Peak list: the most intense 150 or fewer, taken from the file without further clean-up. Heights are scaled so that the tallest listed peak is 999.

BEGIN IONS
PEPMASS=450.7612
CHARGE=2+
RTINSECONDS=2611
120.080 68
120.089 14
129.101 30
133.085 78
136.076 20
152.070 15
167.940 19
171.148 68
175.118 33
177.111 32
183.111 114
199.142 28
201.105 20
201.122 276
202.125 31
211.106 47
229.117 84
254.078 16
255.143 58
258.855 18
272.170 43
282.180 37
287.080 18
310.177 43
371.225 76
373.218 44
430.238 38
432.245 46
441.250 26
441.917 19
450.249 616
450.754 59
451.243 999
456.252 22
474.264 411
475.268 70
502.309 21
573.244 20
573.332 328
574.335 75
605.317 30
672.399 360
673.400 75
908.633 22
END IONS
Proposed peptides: {"EVVVTTPR": "confident, 99%"}
Modified residues: none | Formula: C39H69N11O13 | Mass error: +0.2 ppm | Matched intensity: 46% | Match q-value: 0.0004 | Neutral mass: 899.508 Da
Peaks accounted for:
- 171.148: int VV-CO
- 175.118: y1
- 199.142: int VV
- 201.122: a2
- 202.125: a2 iso1
- 211.106: b2-H2O
- 229.117: b2
- 255.143: y2-NH3
- 272.170: y2
- 310.177: b3-H2O
- 373.218: y3
- 456.252: y4-H2O
- 474.264: y4
- 475.268: y4 iso1
- 573.332: y5
- 574.335: y5 iso1
- 672.399: y6
- 673.400: y6 iso1

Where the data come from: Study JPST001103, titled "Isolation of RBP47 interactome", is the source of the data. Biological source: Arabidopsis thaliana. The study asks whether the stress granule protein TSN acts as a scaffold for stress granule composition in Arabidopsis. GFP-RBP47 protein complexes were immunoprecipitated from leaves of wild-type and tsn1 tsn2 double knockout plants under normal (23°C) or heat stress (39°C, 60 min) conditions. Free-GFP plants were the control, with two biological replicates. Sample conditions: material: leaf; extract: anti-GFP immunoprecipitate, on-bead tryptic digest. The peptides result from digestion with trypsin. Note that the instrument was LTQ Orbitrap.